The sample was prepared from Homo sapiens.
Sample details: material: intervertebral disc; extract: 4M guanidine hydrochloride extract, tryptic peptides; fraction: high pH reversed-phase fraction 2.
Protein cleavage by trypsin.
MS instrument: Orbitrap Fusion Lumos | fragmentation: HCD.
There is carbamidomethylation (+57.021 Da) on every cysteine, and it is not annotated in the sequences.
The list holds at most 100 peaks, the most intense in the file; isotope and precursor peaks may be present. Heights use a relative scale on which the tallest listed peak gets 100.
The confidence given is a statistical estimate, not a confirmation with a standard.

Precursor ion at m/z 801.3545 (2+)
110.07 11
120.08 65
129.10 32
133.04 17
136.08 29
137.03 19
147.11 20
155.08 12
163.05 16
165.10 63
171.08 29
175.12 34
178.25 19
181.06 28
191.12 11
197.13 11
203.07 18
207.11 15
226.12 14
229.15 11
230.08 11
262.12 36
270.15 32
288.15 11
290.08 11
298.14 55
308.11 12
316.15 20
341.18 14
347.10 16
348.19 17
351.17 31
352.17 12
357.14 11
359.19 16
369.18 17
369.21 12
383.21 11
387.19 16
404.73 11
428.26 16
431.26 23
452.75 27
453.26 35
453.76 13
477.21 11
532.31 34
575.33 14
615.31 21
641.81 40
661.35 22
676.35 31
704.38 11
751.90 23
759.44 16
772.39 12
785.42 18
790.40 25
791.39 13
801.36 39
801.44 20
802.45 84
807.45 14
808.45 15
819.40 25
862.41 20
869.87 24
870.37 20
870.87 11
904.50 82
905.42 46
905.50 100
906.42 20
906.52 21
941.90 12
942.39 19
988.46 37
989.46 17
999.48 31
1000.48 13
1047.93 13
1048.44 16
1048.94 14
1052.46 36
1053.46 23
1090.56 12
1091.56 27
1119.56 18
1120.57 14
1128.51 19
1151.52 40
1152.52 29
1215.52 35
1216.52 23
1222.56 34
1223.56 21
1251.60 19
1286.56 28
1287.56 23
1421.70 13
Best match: N(+0.98)SIAYM(+15.99)DEETGNLK (0.98)
Formula: C66H104N16O28S; Monoisotopic mass: 1600.6927 Da; Precursor mass error: +1.1 ppm; Matched intensity: 32%; Backbone bonds with an ion: 10 of 13; Protein: Collagen alpha-2(I) chain (COL1A2, P08123); Protein positions: 1274-1287; Taxon: Homo sapiens
Annotated peaks: y1-H2O = 129.10; imm(Y) = 136.08; y1 = 147.11; b2 = 203.07; a3 = 288.15; b3-H2O = 298.14; b3 = 316.15; a4 = 359.19; b4-H2O = 369.18; b4 = 387.19; y4 = 431.26; y5 = 532.31; y6 = 661.35; y7-H2O = 772.39; y7 = 790.40; y8 = 905.42; y8 13C = 906.42; y9-CH4SO = 988.46; y9-CH4SO 13C = 989.46; y9 = 1052.46; y9 13C = 1053.46; y10-CH4SO = 1151.52; y10-CH4SO 13C = 1152.52; y10 = 1215.52; y10 13C = 1216.52; y11-CH4SO = 1222.56; y11-CH4SO 13C = 1223.56; y11 = 1286.56; y11 13C = 1287.56